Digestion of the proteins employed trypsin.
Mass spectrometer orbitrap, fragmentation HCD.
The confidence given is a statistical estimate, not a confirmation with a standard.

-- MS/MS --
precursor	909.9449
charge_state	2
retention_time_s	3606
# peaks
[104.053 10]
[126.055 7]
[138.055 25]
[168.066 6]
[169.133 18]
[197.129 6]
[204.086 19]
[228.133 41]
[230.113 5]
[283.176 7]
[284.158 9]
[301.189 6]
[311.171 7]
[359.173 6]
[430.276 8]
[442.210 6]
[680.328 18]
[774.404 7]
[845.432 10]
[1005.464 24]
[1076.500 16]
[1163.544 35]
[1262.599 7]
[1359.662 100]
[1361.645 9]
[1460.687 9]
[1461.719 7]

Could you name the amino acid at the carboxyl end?
Arginine, i.e. R.

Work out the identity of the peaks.
430.276 y4 | 774.404 y8 | 845.432 y9 | 1005.464 y10 | 1076.500 y11 | 1163.544 y12 | 1262.599 y13 | 1359.662 y14 | 680.328 y14 2+ | 1460.687 y15 | 228.133 b3 | 359.173 b4 | 442.210 b5-H2O | 169.133 PV-CO internal | 197.129 PV internal | 284.158 PVS internal | 104.053 immonium M

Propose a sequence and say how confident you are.
AGVMTPVSAC(+57.02)ASGAEAIAR
Chance of being right: 0.99

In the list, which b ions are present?
b3 and b4.

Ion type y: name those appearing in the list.
y4, y8, y9, y10, y11, y12, y13, y14 and y15.

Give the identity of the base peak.
The peak at m/z 1359.662 is assigned to y14, which represents the last 14 residues (PVSACASGAEAIAR), charge 1+.

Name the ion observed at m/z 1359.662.
The identity of the m/z 1359.662 peak is y14: the last 14 residues (PVSACASGAEAIAR), charge 1+.